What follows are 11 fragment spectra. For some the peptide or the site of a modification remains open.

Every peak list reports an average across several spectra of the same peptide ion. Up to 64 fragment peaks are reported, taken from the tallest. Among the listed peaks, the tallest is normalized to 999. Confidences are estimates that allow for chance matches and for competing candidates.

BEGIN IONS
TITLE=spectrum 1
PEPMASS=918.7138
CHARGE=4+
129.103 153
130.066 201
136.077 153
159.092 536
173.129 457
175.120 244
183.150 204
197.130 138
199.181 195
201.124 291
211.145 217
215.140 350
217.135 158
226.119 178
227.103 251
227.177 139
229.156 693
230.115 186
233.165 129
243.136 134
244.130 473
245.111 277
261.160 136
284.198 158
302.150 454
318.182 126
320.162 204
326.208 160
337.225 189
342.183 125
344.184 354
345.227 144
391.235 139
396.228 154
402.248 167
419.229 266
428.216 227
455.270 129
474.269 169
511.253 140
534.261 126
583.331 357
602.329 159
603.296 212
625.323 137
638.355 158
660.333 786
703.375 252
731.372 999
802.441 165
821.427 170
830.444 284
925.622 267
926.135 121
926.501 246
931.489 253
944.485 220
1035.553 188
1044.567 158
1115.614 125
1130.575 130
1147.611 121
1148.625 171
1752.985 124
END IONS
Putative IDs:
1. N(+0.98)MREDEGLADRATFVVDPQGIIQAIEVTAEGIGR (fairly confident, 85%)
Matched peaks:
175.120,y1
345.227,y3
402.248,y4
602.329,y6
703.375,y7
802.441,y8
931.489,y9
1044.567,y10
1115.614,y11
1148.625,y22-NH3 2+

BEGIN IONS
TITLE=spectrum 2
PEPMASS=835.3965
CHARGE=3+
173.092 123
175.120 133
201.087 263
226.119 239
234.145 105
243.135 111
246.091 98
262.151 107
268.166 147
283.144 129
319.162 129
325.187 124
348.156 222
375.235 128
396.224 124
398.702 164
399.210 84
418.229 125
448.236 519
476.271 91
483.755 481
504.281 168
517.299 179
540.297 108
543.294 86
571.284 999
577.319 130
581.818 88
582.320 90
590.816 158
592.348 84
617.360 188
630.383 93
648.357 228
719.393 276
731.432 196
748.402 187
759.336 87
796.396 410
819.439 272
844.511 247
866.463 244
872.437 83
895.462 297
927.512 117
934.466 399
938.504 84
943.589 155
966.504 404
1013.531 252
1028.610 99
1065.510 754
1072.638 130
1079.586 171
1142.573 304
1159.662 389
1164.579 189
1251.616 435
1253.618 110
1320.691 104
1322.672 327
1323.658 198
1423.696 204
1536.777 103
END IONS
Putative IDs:
1. MTLSADGTIEDN(+0.98)IEFFAATIESK (fairly confident, 90%)
Matched peaks:
173.092,y3-H2O 2+
234.145,y2
476.271,y4
577.319,y5
648.357,y6
719.393,y7
759.336,b8-H2O
866.463,y8
1013.531,y9
1142.573,y10

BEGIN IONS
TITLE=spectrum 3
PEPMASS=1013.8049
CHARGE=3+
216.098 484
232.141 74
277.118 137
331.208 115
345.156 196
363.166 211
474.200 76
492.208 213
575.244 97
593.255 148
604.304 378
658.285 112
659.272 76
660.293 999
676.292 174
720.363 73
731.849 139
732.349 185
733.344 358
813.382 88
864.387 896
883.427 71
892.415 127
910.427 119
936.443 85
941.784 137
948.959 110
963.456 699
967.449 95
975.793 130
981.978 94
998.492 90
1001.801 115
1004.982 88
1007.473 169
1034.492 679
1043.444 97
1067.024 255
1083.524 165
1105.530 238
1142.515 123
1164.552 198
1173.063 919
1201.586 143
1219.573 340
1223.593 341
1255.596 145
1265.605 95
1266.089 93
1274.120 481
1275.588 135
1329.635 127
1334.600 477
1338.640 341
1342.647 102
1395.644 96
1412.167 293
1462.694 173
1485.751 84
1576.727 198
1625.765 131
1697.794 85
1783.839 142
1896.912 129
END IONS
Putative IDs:
1. N(+0.98)TFETTPDHVLSAYKDNAAVMEGSEVGR (leaning, 65%)
2. NTFETTPDHVLSAYKDN(+0.98)AAVMEGSEVGR (doubtful, 35%)
Matched peaks for the leading candidate:
232.141,y2
277.118,int FE
331.208,y3
604.304,y6
731.849,y14 2+
732.349,y14 2+ iso1
733.344,y7
813.382,y15 2+
864.387,y8
892.415,y17 2+
941.784,y26 3+
948.959,y18 2+
963.456,y9
998.492,y19 2+
1034.492,y10
1067.024,y20 2+
1105.530,y11
1164.552,y22-NH3 2+
1173.063,y22 2+
1219.573,y12
1223.593,y23 2+
1265.605,y24-NH3 2+
1266.089,y24-NH3 2+ iso1
1274.120,y24 2+
1329.635,y25-H2O 2+
1334.600,y13
1338.640,y25 2+
1412.167,y26 2+
1462.694,y14
1625.765,y15
1783.839,y17
1896.912,y18

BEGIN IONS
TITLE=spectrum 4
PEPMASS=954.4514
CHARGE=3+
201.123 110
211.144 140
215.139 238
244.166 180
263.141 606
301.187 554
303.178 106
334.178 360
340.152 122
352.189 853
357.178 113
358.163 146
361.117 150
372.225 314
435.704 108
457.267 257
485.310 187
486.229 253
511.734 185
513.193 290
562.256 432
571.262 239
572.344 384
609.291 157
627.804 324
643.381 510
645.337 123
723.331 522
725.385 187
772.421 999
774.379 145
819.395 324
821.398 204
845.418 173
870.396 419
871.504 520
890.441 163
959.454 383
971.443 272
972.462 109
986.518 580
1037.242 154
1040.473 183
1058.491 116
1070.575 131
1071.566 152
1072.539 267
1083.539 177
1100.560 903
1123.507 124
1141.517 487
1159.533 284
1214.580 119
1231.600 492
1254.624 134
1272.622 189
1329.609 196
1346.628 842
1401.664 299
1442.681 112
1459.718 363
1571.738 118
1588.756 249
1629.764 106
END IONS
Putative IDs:
1. NPGDEPIFTSTLELDMN(+0.98)DVEASLAGPK (leaning, 80%)
2. PNGDEPIFTSTLELDMN(+0.98)DVEASLAGPK (doubtful, 15%)
Matched peaks for the leading candidate:
201.123,int SL
211.144,int PI
215.139,int TL
244.166,y2
301.187,y3
340.152,int ELD-H2O
358.163,int ELD
372.225,y4
457.267,int TLEL
485.310,y5
513.193,b5
572.344,y6
609.291,int PGDEPI
643.381,y7
723.331,b7
772.421,y8
870.396,b8
871.504,y9
971.443,b9
972.462,b9 iso1
986.518,y10
1040.473,b10-H2O
1058.491,b10
1083.539,y11-H2O
1141.517,b11-H2O
1159.533,b11
1214.580,y12-H2O
1254.624,b12-H2O
1272.622,b12
1329.609,y13-H2O
1401.664,b13
1442.681,y14-H2O
1571.738,y15-H2O
1629.764,b15

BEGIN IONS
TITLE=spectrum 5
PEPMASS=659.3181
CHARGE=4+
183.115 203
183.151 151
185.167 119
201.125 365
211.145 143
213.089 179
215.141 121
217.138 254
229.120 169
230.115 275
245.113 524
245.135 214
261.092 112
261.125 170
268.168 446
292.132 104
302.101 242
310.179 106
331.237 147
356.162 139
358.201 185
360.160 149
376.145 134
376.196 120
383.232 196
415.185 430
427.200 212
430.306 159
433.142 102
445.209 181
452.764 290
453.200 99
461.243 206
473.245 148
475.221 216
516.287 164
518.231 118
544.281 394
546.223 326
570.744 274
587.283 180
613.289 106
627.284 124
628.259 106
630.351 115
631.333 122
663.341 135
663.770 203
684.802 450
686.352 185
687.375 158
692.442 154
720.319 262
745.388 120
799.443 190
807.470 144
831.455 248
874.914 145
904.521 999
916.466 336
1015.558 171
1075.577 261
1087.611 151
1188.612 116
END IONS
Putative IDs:
1. NEHDQKMADAIDAYQPDYVVLAK (fairly confident, 90%)
Matched peaks:
201.125,y2-NH3
331.237,y3
415.185,int DAID
430.306,y4
452.764,y8 2+
475.221,int PDYV
570.744,b10 2+
627.284,b11 2+
684.802,b12 2+
687.375,int PDYVVL
692.442,y6
720.319,b13 2+
807.470,y7
904.521,y8
1015.558,y9-NH3

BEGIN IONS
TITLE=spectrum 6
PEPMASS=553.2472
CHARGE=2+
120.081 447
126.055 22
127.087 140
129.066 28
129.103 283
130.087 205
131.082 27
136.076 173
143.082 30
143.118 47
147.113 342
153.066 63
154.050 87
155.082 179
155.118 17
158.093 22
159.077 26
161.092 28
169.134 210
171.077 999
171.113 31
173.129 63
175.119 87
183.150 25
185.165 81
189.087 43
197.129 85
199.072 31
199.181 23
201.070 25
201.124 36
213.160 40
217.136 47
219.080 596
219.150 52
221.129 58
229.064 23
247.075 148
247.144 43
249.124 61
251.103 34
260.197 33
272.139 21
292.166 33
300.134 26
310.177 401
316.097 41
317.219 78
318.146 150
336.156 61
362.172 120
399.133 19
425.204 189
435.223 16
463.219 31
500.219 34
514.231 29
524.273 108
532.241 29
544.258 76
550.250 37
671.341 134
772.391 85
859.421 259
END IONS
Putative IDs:
1. N(+0.98)MSTFVDYK (confident, 99%)
Matched peaks:
120.081,imm. F
129.103,y1-H2O
130.087,y1-NH3
136.076,imm. Y
147.113,y1
161.092,int ST-CO
171.077,int ST-H2O
189.087,int ST
219.080,a2
219.150,int FV-CO
221.129,int TF-CO
229.064,b2-H2O
247.075,b2
247.144,int FV
249.124,int TF
292.166,y2-H2O
310.177,y2
316.097,b3-H2O
318.146,int STF-H2O
336.156,int STF
362.172,int FVD
425.204,y3
435.223,int STFV
463.219,int TFVD
524.273,y4
671.341,y5
772.391,y6
859.421,y7

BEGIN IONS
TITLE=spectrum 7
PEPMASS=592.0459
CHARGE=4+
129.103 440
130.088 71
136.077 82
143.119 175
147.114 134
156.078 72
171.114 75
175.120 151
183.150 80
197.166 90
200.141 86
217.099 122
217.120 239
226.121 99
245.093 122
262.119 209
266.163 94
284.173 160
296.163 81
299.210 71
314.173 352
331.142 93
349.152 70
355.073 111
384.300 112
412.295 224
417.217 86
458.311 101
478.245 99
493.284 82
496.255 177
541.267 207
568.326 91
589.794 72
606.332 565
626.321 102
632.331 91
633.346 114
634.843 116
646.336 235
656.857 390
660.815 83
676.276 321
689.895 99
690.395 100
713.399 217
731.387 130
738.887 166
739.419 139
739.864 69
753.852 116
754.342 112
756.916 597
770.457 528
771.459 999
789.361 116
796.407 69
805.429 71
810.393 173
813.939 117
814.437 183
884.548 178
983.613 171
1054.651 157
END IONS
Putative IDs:
1. MRESGDILSHHGWLHLPDHK (fairly confident, 90%)
Matched peaks:
129.103,y1-H2O
130.088,y1-NH3
147.114,y1
266.163,y2-H2O
284.173,y2
478.245,y4-H2O
496.255,y4
660.815,b12 2+
676.276,b6
753.852,b13 2+
754.342,b13 2+ iso1
789.361,b7
810.393,b14 2+

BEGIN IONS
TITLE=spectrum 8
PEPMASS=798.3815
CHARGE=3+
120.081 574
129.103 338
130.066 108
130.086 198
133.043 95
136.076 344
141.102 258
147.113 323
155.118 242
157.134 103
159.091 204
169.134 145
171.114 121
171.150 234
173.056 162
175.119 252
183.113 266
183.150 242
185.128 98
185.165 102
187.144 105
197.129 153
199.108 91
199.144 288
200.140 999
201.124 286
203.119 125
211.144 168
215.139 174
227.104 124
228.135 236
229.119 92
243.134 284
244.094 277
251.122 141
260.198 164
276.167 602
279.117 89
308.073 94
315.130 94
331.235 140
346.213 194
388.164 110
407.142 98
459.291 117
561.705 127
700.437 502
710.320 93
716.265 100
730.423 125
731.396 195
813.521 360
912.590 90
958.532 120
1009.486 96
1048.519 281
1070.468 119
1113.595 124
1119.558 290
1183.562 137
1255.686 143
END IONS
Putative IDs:
1. NIC(+57.02)M(+15.99)VYAHN(+0.98)DDMVIGAIQAIK (tentative, 45%)
2. NIC(+57.02)MVYAHN(+0.98)DDM(+15.99)VIGAIQAIK (doubtful, 35%)
Matched peaks for the leading candidate:
129.103,y1-H2O
130.086,y1-NH3
133.043,imm. C(cam)
136.076,imm. Y
147.113,y1
200.140,a2
228.135,b2
260.198,y2
331.235,y3
388.164,b3
407.142,int C(+57.02)M(+15.99)V
459.291,y4
700.437,y7
813.521,y8
912.590,y9

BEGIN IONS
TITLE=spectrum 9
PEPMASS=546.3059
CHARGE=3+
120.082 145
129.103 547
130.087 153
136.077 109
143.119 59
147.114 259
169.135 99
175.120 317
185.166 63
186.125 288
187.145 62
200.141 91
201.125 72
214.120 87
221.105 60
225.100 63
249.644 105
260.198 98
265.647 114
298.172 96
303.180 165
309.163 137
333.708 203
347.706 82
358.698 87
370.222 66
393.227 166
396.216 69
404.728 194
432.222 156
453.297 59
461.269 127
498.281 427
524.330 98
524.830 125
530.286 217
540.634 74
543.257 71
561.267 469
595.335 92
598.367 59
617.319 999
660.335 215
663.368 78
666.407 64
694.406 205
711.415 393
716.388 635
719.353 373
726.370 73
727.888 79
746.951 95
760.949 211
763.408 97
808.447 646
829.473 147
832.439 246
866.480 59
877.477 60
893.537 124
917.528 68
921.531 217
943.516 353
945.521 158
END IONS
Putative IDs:
1. NVRQPVNIVSHFAR (confident, 99%)
Matched peaks:
120.082,imm. F
175.120,y1
186.125,a2
214.120,b2
225.100,int SH
249.644,b4 2+
265.647,y4 2+
298.172,b5 2+
309.163,y5 2+
347.706,b6 2+
358.698,y6 2+
370.222,b3
393.227,y3
396.216,b7-NH3 2+
404.728,b7 2+
461.269,b8 2+
498.281,b4
530.286,y4
540.634,parent-NH3 3+
595.335,b5
617.319,y5
666.407,a6
694.406,b6
716.388,y6
808.447,b7
829.473,y7
893.537,a8
921.531,b8
943.516,y8

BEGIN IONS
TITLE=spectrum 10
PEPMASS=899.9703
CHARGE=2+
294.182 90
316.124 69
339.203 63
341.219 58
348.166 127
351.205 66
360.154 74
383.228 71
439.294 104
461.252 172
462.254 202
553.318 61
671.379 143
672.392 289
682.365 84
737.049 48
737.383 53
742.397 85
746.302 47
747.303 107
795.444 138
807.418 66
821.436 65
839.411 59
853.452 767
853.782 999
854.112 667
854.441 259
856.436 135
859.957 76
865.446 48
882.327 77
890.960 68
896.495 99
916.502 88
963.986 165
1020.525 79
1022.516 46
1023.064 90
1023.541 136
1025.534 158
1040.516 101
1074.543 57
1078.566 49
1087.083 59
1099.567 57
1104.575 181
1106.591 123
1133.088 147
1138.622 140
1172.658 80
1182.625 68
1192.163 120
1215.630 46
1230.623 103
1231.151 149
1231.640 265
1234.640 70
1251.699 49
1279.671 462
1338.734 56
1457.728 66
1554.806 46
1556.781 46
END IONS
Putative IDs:
1. PFDTSLLETLEGLAHR (fairly confident, 90%)
Matched peaks:
360.154,b3
553.318,y5
682.365,y6
795.444,y7
890.960,parent-H2O 2+
896.495,y8
1025.534,y9
1099.567,b10-H2O
1138.622,y10
1251.699,y11
1338.734,y12
1554.806,y14

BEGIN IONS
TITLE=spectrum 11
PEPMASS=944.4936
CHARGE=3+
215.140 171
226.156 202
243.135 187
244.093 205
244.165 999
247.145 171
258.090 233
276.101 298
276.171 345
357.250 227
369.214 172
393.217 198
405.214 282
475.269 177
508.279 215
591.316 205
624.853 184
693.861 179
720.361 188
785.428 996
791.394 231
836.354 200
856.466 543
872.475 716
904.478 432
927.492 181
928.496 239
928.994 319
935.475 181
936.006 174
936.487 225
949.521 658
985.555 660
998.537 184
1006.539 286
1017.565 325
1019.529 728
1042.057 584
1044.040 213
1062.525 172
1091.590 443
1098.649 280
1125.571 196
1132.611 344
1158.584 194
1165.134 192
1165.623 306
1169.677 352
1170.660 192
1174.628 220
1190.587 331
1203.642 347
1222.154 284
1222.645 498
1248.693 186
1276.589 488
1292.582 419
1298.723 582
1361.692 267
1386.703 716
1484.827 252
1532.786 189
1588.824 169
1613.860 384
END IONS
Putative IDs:
1. MSGINFVANPLVNIHLQGRFDTYPK (fairly confident, 90%)
Matched peaks:
226.156,y2-H2O
244.165,y2
258.090,b3-H2O
276.101,b3
508.279,y4
949.521,y16 2+
1006.539,y17 2+
1042.057,y18 2+
1091.590,y19 2+
1165.134,y20 2+
1165.623,y20 2+ iso1
1222.154,y21 2+
1222.645,y21 2+ iso1
1361.692,y11
1588.824,y13

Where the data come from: Source organism: Escherichia coli. Fragmentation was carried out by HCD.